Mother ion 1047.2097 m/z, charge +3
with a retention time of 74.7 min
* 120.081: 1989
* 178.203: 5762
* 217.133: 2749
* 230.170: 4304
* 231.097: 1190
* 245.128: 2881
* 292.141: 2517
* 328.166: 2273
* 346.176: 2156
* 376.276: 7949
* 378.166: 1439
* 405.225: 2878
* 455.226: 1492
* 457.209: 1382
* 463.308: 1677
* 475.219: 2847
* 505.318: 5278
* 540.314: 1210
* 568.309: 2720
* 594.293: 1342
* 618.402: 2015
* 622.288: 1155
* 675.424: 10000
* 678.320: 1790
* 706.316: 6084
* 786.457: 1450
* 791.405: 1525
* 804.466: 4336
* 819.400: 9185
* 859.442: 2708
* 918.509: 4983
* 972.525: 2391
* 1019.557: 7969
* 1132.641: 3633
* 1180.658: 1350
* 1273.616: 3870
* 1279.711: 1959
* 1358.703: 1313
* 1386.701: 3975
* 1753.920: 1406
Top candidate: DGIEPGHIPGSVNIPFTEFLTNEGLEK[TMT6plex] [almost certain]
Elemental formula: C139[13C]4H220N33[15N]O45 | Cleavages seen: 13 of 26 | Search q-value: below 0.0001 | Precursor neutral mass: 3138.607 Da | Stretches of unproven order: D1-H7, P9-N13, P15-E18
Assigned peaks:
120.081  immonium F
217.133  int. PF-28
230.170  cleaved tag
231.097  int. TE
245.128  int. PF
292.141  int. PGH
328.166  int. PFT-18
346.176  int. PFT
376.276  y1
378.166  int. FTE
405.225  int. PGHI
455.226  int. PGSVN
475.219  int. PFTE
505.318  y2
568.309  int. PGSVNI
618.402  y3
622.288  int. PFTEF
675.424  y4
678.320  a7
706.316  b7
786.457  y5-18
791.405  a8
804.466  y5
819.400  b8
918.509  y6
1019.557  y7
1132.641  y8
1273.616  b13
1279.711  y9
1358.703  a14
1386.701  b14
1753.920  y13

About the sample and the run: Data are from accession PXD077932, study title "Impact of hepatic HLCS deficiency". The biological source of the sample is Mus musculus. Conditions of this sample: run type: fraction series; material: liver; genotype: Hlcs floxed; time: 24 h fasted; tmt mix: eGFP-injected control and iCre-injected Hlcs liver knockout; fraction: 3. The enzyme used for digestion was trypsin. Instrument = Orbitrap Fusion Lumos; fragmentation = HCD.